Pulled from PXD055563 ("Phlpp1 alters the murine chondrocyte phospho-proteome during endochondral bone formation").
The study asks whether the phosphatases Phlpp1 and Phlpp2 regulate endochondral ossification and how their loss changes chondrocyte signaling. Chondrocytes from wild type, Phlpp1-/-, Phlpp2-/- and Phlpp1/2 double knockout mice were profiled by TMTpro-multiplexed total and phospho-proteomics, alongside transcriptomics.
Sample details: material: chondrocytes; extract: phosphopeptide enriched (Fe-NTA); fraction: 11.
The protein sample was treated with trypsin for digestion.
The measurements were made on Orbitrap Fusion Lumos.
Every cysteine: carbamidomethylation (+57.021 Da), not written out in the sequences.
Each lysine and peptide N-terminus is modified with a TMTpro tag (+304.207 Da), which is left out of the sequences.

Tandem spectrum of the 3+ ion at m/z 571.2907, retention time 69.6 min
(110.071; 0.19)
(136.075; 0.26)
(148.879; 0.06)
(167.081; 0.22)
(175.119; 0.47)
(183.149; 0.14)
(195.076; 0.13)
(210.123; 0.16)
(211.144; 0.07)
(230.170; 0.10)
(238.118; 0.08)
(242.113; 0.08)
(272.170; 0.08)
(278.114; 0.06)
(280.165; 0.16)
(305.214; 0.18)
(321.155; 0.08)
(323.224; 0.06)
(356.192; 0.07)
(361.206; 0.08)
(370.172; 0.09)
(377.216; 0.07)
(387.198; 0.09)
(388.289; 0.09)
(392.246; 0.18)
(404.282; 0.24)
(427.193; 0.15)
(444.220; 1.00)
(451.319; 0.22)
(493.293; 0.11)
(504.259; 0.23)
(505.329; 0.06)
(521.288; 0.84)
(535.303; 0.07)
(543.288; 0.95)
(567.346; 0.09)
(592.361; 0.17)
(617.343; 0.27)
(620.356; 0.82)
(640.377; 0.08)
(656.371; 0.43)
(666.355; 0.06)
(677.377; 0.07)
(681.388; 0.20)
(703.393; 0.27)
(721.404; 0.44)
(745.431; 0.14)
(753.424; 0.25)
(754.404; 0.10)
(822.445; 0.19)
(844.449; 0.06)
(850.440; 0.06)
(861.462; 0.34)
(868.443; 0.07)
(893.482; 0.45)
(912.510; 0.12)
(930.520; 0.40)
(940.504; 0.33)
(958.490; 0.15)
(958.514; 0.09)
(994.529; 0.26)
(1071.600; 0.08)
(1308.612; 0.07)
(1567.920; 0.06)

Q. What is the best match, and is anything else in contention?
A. SEVTAS[Phospho]PLVGPDR
How sure: 0.99
Not ruled out: nothing close

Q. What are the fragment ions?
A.
ion	m/z
y1+	175.119
internal-PL-CO	183.149
internal-PL	211.144
cleaved tag	305.214
y3-NH3+	370.172
y7++	377.216
y3+	387.198
b1+	392.246
y4-NH3+	427.193
y4+	444.220
a2+	493.293
b2+	521.288
y5+	543.288
a3+	592.361
b3+	620.356
y6+	656.371
b4-H2O+	703.393
b4+	721.404
y7+	753.424
y8-H3PO4+	822.445
b6-H3PO4+	861.462
y9-H3PO4+	893.482
b7-H3PO4+	958.514
y10-H3PO4+	994.529
b8-H3PO4+	1071.600

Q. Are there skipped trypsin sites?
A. Zero.

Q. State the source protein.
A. Serine/threonine-protein kinase MARK1 (Mark1, Q8VHJ5), residues 470 to 482.

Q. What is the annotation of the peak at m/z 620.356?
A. m/z 620.356 is identified as b3+, representing the first 3 residues (SEV), charge 1+.

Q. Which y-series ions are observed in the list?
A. y1, y3, y4, y5, y6 and y7.